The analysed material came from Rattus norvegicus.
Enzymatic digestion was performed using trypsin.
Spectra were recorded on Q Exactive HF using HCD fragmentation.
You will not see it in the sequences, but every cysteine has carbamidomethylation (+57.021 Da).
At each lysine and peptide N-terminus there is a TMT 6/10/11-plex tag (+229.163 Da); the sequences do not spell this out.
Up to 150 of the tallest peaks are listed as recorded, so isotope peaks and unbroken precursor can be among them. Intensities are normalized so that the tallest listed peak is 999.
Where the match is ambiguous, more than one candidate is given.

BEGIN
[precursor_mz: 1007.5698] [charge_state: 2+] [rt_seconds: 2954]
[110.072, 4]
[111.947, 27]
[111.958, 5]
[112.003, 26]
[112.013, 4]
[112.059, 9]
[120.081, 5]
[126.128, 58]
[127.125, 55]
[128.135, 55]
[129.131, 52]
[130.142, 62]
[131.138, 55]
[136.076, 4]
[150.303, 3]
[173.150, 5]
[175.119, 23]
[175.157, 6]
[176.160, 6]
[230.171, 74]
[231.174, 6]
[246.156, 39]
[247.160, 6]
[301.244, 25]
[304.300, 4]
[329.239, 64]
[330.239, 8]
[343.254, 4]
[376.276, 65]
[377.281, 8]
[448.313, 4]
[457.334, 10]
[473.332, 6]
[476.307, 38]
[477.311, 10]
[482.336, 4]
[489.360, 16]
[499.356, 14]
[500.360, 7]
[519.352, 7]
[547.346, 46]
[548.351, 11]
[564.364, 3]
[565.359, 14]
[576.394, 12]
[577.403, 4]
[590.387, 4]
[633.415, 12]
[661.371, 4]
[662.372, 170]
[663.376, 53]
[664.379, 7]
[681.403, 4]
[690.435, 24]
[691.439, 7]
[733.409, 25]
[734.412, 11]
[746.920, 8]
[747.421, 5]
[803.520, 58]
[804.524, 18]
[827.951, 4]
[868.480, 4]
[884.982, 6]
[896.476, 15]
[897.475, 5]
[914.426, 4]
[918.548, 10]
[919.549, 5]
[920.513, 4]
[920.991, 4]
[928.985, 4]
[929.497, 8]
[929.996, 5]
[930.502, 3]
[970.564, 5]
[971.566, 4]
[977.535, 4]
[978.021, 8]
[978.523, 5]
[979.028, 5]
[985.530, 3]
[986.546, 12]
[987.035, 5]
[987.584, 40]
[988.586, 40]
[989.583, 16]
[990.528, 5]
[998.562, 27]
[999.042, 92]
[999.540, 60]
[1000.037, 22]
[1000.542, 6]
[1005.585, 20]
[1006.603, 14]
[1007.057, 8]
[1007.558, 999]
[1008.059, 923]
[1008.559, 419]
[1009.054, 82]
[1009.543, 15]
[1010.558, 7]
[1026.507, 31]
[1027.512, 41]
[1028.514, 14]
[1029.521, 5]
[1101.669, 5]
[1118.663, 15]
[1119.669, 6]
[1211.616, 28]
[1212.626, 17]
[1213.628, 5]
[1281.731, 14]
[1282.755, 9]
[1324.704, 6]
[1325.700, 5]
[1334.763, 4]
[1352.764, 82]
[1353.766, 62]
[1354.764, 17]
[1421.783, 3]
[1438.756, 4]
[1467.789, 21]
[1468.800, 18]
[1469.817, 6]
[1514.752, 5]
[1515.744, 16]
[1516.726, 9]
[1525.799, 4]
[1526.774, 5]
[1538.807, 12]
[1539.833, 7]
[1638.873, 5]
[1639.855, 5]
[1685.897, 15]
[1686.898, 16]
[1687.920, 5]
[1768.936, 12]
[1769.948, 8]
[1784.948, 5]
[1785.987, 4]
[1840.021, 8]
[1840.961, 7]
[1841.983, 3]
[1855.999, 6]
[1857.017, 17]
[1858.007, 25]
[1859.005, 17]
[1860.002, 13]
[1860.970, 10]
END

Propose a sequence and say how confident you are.
VFAN(deam)AYLSDLGGSIK
Probability correct: 0.99

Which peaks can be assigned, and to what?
{"376.276": "y1", "489.360": "y2", "576.394": "y3", "633.415": "y4", "690.435": "y5", "803.520": "y6", "918.548": "y7", "1005.585": "y8", "1118.663": "y9", "1281.731": "y10", "1352.764": "y11", "1467.789": "y12", "1685.897": "y14", "329.239": "b1", "476.307": "b2", "547.346": "b3", "662.372": "b4", "733.409": "b5", "896.476": "b6", "1211.616": "b9", "1324.704": "b10", "1438.756": "b12", "1638.873": "b14", "1334.763": "y11-H2O", "301.244": "a1", "448.313": "a2", "519.352": "a3", "868.480": "a6", "998.562": "precursor-H2O++", "120.081": "immonium F", "136.076": "immonium Y", "230.171": "tag ion", "126.128": "reporter ion", "127.125": "reporter ion", "128.135": "reporter ion", "129.131": "reporter ion", "130.142": "reporter ion", "131.138": "reporter ion", "231.174": "tag ion M+1", "330.239": "b1 M+1", "377.281": "y1 M+1", "477.311": "b2 M+1", "548.351": "b3 M+1", "663.376": "b4 M+1", "664.379": "b4 M+2", "691.439": "y5 M+1", "734.412": "b5 M+1", "804.524": "y6 M+1", "897.475": "b6 M+1", "919.549": "y7 M+1", "1119.669": "y9 M+1", "1212.626": "b9 M+1", "1213.628": "b9 M+2", "1325.700": "b10 M+1", "1353.766": "y11 M+1", "1354.764": "y11 M+2", "1468.800": "y12 M+1", "1686.898": "y14 M+1"}

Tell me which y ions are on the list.
y1, y2, y3, y4, y5, y6, y7, y8, y9, y10, y11, y12 and y14.